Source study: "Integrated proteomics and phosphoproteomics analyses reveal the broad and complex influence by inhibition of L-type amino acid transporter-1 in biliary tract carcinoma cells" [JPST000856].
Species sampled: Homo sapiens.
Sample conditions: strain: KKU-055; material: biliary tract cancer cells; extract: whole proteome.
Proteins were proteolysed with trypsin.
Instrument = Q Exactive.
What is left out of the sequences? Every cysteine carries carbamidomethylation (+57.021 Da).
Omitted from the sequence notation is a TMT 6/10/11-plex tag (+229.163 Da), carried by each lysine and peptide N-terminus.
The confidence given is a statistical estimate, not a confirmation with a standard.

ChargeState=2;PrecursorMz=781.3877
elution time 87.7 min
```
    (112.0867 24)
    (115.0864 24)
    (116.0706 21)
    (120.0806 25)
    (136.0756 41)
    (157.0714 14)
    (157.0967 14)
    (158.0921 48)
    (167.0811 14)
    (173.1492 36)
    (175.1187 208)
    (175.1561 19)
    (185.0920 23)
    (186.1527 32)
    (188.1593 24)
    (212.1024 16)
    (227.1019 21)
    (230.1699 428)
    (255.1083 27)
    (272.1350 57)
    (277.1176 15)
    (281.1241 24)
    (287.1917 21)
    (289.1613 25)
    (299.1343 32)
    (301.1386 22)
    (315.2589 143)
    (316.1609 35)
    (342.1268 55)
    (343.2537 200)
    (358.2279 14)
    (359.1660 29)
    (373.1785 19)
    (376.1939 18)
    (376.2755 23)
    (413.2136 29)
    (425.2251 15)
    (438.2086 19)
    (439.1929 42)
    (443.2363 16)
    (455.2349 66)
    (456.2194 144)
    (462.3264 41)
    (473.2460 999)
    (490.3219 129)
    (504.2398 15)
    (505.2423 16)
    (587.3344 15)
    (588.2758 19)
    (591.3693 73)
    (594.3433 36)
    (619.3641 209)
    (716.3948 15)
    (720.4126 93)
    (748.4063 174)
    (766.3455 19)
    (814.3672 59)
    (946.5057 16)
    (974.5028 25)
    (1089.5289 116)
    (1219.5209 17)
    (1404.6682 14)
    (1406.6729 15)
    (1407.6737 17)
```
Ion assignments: 175.12 y1 +R | 289.16 y2 +N | 376.19 y3 +S | 473.25 y4 +P | 588.28 y5 +D | 814.37 y7 +PE | 1219.52 y10 +FEE | 343.25 b1 +L | 490.32 b2 +F | 619.36 b3 +E | 748.41 b4 +E | 974.50 b6 +PE | 1089.53 b7 +D | 158.09 y1-17 | 272.14 y2-17 | 455.23 y4-18 | 456.22 y4-17 | 315.26 a1 | 462.33 a2 | 591.37 a3 | 720.41 a4 | 946.51 a6 | 157.10 internal PS-28 | 167.08 internal PS-18 | 185.09 internal PS | 227.10 internal EP | 277.12 internal FE | 281.12 internal PSN-18 | 299.13 internal PSN | 342.13 internal PED | 112.09 imm(R-17) | 120.08 imm(F) | 230.17 tag ion
Candidate peptides: {"LFEEPEDPSNR": 0.99}
Molecular formula: C65[13C]4H105N16[15N]O24
Cleavages seen: 9 of 10